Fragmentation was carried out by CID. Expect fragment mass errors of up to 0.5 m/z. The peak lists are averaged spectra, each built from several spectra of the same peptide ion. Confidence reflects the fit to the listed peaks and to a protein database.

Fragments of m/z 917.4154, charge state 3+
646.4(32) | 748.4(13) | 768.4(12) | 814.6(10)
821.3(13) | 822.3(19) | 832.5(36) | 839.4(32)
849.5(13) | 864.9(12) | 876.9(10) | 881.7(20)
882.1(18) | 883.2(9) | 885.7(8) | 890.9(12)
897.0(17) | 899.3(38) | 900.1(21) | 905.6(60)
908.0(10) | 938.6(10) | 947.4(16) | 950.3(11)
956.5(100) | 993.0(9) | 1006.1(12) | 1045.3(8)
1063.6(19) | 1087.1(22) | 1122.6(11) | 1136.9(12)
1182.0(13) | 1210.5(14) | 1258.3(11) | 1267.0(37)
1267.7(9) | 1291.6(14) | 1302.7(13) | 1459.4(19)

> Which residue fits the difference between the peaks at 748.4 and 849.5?
Taking the difference yields 101.1, in agreement with threonine (T), residue mass 101.0.

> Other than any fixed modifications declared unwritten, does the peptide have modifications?
No reportable modification.

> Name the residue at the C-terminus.
Lysine, i.e. K.

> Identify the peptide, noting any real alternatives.
ENSFFDVTFQDEPDETTSTATGIAK [99%]

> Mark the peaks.
748.4 -> y8; 849.5 -> y9; 950.3 -> y10; 1291.6 -> y13; 646.4 -> y13^2+; 768.4 -> y15^2+; 832.5 -> y16^2+; 905.6 -> y17^2+; 956.5 -> y18^2+; 1006.1 -> y19^2+; 1063.6 -> y20^2+; 1136.9 -> y21^2+; 839.4 -> b7; 1459.4 -> b12; 1045.3 -> b18^2+; 1182.0 -> b21^2+; 1267.0 -> b23^2+; 897.0 -> y17-H2O^2+; 821.3 -> b7-H2O; 822.3 -> b7-NH3; 993.0 -> b17-H2O^2+; 1087.1 -> b19-H2O^2+; 1122.6 -> b20-H2O^2+; 1258.3 -> b23-H2O^2+; 1210.5 -> y22^2+ or b22^2+

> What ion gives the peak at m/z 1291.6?
m/z 1291.6 is y13: the last 13 residues (PDETTSTATGIAK), charge 1+.

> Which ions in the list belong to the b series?
b7, b12, b18, b21 and b23.

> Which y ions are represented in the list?
y8, y9, y10, y13, y15, y16, y17, y18, y19, y20 and y21.

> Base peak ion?
m/z 956.5 is identified as y18^2+, representing the last 18 residues (TFQDEPDETTSTATGIAK), charge 2+.